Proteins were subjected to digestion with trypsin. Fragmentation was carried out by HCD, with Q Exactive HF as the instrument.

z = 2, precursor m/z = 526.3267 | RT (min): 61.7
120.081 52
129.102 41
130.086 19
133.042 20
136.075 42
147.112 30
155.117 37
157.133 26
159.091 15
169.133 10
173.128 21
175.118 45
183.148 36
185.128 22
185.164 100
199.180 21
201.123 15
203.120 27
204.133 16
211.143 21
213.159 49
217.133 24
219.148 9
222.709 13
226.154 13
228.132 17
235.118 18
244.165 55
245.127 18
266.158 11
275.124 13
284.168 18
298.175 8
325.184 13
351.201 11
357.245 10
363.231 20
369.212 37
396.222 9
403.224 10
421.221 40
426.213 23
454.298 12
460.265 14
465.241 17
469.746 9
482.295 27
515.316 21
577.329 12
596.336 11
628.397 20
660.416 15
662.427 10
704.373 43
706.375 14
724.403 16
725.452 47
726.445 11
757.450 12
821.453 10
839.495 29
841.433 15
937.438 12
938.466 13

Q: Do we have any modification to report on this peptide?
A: The answer is no.

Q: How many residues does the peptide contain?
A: 10 residues long.

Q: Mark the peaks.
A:
- y1-H2O, 129.102
- y1-NH3, 130.086
- y1, 147.112
- a2, 185.164
- b2, 213.159
- y2-H2O, 226.154
- y2, 244.165
- int(PIS), 298.175
- int(LNP), 325.184
- y3, 357.245
- y7²⁺, 363.231
- int(PISA), 369.212
- int(PISAL), 482.295
- y5, 515.316
- y6, 628.397
- y7, 725.452
- y8, 839.495

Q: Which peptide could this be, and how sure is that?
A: VLNPISALPK, very high, 99%

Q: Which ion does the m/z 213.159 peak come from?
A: Assignment for m/z 213.159: b2, i.e. the first 2 residues (VL), charge 1+.

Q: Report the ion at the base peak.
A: m/z 185.164 corresponds to a2, i.e. the first 2 residues (VL), charge 1+, minus CO.

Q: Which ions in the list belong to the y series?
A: y1, y2, y3, y5, y6, y7 and y8.

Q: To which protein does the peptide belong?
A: E3 ubiquitin-protein ligase DZIP3 (Dzip3, Q7TPV2), residues 58 to 67.